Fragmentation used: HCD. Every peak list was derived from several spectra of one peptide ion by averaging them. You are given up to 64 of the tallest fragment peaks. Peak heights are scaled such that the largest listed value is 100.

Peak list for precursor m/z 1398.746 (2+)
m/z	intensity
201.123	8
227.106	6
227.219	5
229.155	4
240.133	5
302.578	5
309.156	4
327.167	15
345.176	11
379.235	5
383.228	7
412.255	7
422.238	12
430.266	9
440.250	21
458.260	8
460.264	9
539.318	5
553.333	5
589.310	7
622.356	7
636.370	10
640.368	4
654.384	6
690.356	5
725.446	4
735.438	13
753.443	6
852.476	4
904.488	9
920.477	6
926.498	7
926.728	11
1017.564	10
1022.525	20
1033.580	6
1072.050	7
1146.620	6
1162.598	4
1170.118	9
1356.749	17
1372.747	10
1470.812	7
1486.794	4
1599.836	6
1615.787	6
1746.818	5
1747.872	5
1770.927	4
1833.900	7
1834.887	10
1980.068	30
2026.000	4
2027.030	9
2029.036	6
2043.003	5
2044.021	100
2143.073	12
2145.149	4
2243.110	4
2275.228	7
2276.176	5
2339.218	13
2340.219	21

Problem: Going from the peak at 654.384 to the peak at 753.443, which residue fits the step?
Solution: The residue matching the gap of 99.059 is valine (V), residue mass 99.068.

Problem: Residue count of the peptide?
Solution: Its length is 25 residues.

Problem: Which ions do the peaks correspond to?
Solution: 460.264: y3 +WVR; 589.310: y4 +E; 690.356: y5 +T; 904.488: y7 +TL; 1017.564: y8 +L; 1146.620: y9 +E; 1356.749: y11 +PI; 1470.812: y12 +N; 1599.836: y13 +E; 1833.900: y15 +SM[Oxidation]; 2044.021: y17 +PL; 1022.525: y17++; 2143.073: y18 +V; 1072.050: y18++; 2339.218: y20 +PV; 1170.118: y20++; 201.123: b2 +SL; 345.176: b4 +GS; 458.260: b5 +L; 654.384: b7 +PV; 753.443: b8 +V; 2026.000: y17-H2O; 2027.030: y17-NH3; 2275.228: y20-CH4SO; 240.133: b3-H2O; 327.167: b4-H2O; 440.250: b5-H2O; 636.370: b7-H2O; 735.438: b8-H2O; 430.266: a5; 725.446: a8; 1834.887: y15 isotope; 2340.219: y20 isotope

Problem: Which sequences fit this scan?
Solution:
1) SLGSLPVVPLSM[Oxidation]ENPIELTLTEWVR (near certain)